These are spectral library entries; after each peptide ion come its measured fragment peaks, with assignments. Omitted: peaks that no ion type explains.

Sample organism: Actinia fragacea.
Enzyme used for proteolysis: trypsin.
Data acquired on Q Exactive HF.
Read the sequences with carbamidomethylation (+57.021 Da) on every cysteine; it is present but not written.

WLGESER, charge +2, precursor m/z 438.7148
[577.26 100] y5 / [159.09 55] imm. W / [175.12 47] y1 / [690.34 43] y6 / [272.17 41] a2
[391.19 14] y3 / [158.09 9] y1-NH3 / [102.05 9] imm. E
Assignment confidence: firm